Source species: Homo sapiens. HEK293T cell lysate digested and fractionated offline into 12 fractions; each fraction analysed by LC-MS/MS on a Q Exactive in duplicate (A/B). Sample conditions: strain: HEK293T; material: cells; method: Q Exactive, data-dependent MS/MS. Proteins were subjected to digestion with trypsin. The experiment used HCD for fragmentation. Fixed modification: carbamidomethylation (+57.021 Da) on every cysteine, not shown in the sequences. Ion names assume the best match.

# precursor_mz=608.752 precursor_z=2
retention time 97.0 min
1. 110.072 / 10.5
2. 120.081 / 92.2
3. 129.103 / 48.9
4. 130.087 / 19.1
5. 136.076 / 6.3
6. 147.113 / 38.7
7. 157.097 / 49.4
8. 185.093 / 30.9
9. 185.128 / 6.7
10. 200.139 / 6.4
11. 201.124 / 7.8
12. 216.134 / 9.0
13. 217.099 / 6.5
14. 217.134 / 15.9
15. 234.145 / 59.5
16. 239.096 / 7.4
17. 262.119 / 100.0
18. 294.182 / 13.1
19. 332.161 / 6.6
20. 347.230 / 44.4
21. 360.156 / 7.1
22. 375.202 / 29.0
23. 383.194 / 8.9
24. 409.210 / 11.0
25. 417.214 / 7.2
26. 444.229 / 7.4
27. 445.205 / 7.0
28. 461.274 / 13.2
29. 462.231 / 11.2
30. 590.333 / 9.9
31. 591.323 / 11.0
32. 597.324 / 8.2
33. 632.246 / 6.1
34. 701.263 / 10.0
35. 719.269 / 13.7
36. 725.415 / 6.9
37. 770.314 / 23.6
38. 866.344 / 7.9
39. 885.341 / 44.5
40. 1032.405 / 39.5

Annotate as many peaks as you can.
- 147.113: y1
- 409.210: y3
- 770.314: y6
- 885.341: y7
- 1032.405: y8
- 185.093: b2
- 332.161: b3
- 129.103: y1-H2O
- 130.087: y1-NH3
- 157.097: a2
- 262.119: internal NF
- 360.156: internal PFD
- 120.081: immonium F

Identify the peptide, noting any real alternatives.
1. SPFDCSNFDK (prob. 0.98)

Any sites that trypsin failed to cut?
Missed cleavages: none.